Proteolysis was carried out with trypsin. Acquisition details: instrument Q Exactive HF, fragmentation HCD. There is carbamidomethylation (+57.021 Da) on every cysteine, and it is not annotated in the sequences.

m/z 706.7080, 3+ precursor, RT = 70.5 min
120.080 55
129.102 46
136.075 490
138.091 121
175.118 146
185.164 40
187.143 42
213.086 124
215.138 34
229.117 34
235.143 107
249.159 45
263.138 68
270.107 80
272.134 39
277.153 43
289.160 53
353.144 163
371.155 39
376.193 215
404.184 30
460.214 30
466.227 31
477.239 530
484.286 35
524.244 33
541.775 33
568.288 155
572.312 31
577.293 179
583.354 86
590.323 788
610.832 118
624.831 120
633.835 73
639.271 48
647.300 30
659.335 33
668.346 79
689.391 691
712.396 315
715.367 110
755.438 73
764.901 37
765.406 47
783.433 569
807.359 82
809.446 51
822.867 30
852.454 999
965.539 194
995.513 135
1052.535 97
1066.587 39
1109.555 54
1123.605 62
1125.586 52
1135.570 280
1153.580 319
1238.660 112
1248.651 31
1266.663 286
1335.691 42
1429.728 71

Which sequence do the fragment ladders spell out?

Precursor m/z 706.7080 at 3+ works out to 2117.102 Da neutral mass.

The y ions, taken from the C-terminus, build up from water plus a proton (19.018):
y1 175.118: +156.100 = R
y2 289.160: +114.042 = N
y3 376.193: +87.033 = S
y4 477.239: +101.046 = T
y5 590.323: +113.084 = L/I
y6 689.391: +99.068 = V
y7 852.454: +163.063 = Y
y8 965.539: +113.085 = L/I
y9 1066.587: +101.048 = T
y10 1123.605: +57.018 = G
y12 1335.691: +212.086 = a gap that fits D + P (order open)
From the final y ion to the whole peptide (MH+): 782.42 = a gap, not read here

b series read N-terminus first; origin at a proton (1.007):
b ion 484.286: +483.279 = a gap, not read here
b ion 583.354: +99.068 = V
b ion 712.396: +129.042 = E
b ion 783.433: +71.037 = A
b ion 995.513: +212.080 = a gap that fits D + P (order open)
b ion 1052.535: +57.022 = G
b ion 1153.580: +101.045 = T
b ion 1266.663: +113.083 = L/I
b ion 1429.728: +163.065 = Y

That gives <gap 483.279>VEA<gap 212.080>GTLYVLTSNR; these steps do not settle the rest. Leu and Ile weigh the same, so both are written L.

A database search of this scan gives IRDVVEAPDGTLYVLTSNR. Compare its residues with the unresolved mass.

- IRDV: calculated 483.281, observed 483.279
- PD: calculated 212.080, observed 212.080
Total: 2117.112 Da calculated, 2117.102 Da from the precursor.

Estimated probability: 99%
Marked peaks: 175.118 [y1], 289.160 [y2], 376.193 [y3], 477.239 [y4], 590.323 [y5], 689.391 [y6], 852.454 [y7], 965.539 [y8], 1066.587 [y9], 1123.605 [y10], 1335.691 [y12], 668.346 [y12^2+], 484.286 [b4], 583.354 [b5], 712.396 [b6], 783.433 [b7], 995.513 [b9], 1052.535 [b10], 1153.580 [b11], 577.293 [b11^2+], 1266.663 [b12], 633.835 [b12^2+], 1429.728 [b13], 715.367 [b13^2+], 764.901 [b14^2+], 272.134 [y2-NH3], 460.214 [y4-NH3], 572.312 [y5-H2O], 659.335 [y12-H2O^2+], 1135.570 [b11-H2O], 568.288 [b11-H2O^2+], 1248.651 [b12-H2O], 624.831 [b12-H2O^2+], 755.438 [a7], 1125.586 [a11], 187.143 [TL-CO internal], 213.086 [PD internal], 215.138 [TL internal], 229.117 [VE internal], 235.143 [YV-CO internal], 249.159 [LY-CO internal], 263.138 [YV internal], 270.107 [PDG internal], 277.153 [LY internal], 371.155 [PDGT internal], 647.300 [PDGTLY internal], 136.075 [Y immonium], 765.406 [b14^2+ M+1]